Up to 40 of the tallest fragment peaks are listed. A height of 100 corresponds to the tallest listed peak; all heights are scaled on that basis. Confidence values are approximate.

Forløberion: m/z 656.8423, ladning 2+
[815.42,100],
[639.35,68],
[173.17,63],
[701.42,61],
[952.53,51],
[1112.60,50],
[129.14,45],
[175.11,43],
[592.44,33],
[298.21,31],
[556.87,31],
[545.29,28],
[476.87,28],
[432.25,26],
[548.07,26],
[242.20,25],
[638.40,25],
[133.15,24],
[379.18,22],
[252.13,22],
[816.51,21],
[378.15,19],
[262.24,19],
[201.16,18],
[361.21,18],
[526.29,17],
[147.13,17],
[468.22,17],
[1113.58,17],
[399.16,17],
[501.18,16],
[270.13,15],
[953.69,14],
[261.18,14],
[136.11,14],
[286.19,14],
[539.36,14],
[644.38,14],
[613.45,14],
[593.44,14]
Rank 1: TVC(+57.02)HNGVLGLSR
Probability: 99%
Not ruled out: none
Mods: carbamidomethylation on C3
Matched intensity: 55%
Bonds covered: 9 of 11
Protein match: Lysophospholipid acyltransferase LPCAT4 (LPCAT4, Q643R3)
Taxon: Homo sapiens
Measured neutral mass: 1311.670 Da
Residues whose order the peaks leave open: T1-V2, G9-L10
Peaks accounted for:
m/z 815.42: y8
m/z 173.17: a2
m/z 701.42: y7
m/z 952.53: y9
m/z 1112.60: y10
m/z 175.11: y1
m/z 556.87: y10²⁺
m/z 545.29: y5
m/z 476.87: y9²⁺
m/z 432.25: y4
m/z 816.51: y8 isotope
m/z 262.24: y2
m/z 201.16: b2
m/z 361.21: b3
m/z 526.29: b10²⁺
m/z 1113.58: y10 isotope
m/z 953.69: y9 isotope
m/z 644.38: y6

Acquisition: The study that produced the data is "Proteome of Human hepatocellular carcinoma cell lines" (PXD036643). This sample is of Homo sapiens origin. Sample conditions: run type: fraction series; strain: HCCLM3; material: cultured cells; health: hepatocellular carcinoma; medium: DMEM with 10% fetal bovine serum; extract: whole-cell lysate tryptic peptides, high-pH reversed-phase fractionated; fraction: 5. Digestion was done with trypsin. The instrument in this experiment was Q Exactive HF; ions were fragmented by HCD. Fragment masses are of low resolution, good to about 0.5 m/z.